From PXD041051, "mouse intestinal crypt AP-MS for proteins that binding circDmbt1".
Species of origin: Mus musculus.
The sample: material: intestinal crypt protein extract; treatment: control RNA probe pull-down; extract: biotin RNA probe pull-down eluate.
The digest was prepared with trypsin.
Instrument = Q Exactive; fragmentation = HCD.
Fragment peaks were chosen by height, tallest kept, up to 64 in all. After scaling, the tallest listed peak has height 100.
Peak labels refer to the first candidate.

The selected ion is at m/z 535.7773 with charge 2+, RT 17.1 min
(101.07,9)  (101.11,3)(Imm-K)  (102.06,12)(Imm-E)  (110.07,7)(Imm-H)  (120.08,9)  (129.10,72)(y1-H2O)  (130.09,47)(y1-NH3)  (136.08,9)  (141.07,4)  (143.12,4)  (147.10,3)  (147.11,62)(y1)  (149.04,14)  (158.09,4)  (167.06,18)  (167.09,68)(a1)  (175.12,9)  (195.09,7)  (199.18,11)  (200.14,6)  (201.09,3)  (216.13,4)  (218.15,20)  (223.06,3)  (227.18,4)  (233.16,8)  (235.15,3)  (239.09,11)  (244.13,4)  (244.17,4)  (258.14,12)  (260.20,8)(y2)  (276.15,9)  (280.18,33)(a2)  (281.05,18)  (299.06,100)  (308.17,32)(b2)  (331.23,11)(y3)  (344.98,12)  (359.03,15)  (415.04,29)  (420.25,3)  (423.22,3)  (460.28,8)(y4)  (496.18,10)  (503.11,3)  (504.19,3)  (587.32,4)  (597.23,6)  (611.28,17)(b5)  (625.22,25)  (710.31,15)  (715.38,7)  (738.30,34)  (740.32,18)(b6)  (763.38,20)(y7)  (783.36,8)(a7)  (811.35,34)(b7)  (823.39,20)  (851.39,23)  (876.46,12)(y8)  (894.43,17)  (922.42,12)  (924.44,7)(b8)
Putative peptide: H[+57.0215]ISTDEALK - 55%; alternatively [+57.0215]-HISTDEALK - 35%
The peaks do not settle the modification site.
Species: Mus musculus; Precursor neutral mass: 1069.540 Da